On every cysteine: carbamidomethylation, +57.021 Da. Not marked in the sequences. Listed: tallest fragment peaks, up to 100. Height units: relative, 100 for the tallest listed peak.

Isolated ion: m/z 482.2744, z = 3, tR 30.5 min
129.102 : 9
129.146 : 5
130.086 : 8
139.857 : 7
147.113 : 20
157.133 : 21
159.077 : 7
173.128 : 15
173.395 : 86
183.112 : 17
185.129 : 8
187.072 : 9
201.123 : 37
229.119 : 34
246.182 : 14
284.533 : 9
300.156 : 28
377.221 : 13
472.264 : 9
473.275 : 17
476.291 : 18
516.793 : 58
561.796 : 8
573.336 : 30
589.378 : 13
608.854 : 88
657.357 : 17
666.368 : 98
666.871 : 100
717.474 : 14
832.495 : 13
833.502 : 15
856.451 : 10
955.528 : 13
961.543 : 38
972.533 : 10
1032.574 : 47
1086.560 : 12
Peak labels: y1-H2O+ at 129.102, y1-NH3+ at 130.086, y1+ at 147.113, internal AL-CO at 157.133, internal DA-CO at 159.077, internal AL at 185.129, internal DA at 187.072, a2+ at 201.123, b2+ at 229.119, y2+ at 246.182, b3+ at 300.156, y3+ at 377.221, y8-H2O++ at 472.264, y4+ at 476.291, y9++ at 516.793, y10++ at 573.336, y5+ at 589.378, y11++ at 608.854, y12-H2O++ at 657.357, y12++ at 666.368, y12++ isotope at 666.871, y6+ at 717.474, y7+ at 832.495, b8+ at 856.451, y8+ at 961.543, y9+ at 1032.574
Assignment: LDALAEDKLVMVK
ID confidence: high, 99%
PTMs: none
Molecular formula: C64H113N15O20S
Monoisotopic mass: 1443.8007 Da
Share of listed intensity explained: 78%
Protein: fructose-bisphosphate aldolase (fda1, A0A0D8FXD3)
Precursor neutral mass: 1443.801 Da
Order not fixed by the main ion series: none

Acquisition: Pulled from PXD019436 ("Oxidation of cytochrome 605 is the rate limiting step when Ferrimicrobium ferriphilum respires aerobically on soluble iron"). Taxonomy: Ferrimicrobium acidiphilum DSM 19497. Sample details: run type: fraction series; strain: DSM 19497; material: cells; fraction: basic reverse phase fraction 09. The protease used was trypsin. Recorded with HCD fragmentation (instrument: Orbitrap Fusion).